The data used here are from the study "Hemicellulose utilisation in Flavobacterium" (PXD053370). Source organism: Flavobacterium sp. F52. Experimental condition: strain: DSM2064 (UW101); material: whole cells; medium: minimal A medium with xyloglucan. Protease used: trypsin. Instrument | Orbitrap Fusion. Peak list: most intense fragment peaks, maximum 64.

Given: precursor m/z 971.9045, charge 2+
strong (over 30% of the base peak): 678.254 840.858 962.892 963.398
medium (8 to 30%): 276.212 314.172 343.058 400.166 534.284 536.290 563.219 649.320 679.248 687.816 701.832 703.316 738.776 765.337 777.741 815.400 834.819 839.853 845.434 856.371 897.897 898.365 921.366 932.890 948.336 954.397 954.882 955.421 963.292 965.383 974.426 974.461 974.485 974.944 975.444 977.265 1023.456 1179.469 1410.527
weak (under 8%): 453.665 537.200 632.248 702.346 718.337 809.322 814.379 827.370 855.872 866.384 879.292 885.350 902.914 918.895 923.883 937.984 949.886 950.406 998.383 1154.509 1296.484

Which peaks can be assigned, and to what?
534.284 y5 | 649.320 y6 | 1023.456 y10 | 840.858 y15^2 | 898.365 y16^2 | 400.166 b3 | 563.219 b4 | 678.254 b5 | 1179.469 b10 | 834.819 b15^2 | 962.892 precursor-18^2 | 963.398 precursor-17^2

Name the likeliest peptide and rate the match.
1. FDHYDNQGTTDDTTGQK, 99%

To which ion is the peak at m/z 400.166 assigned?
m/z 400.166 corresponds to b3, i.e. the first 3 residues (FDH), charge 1+.

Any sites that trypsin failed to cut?
None.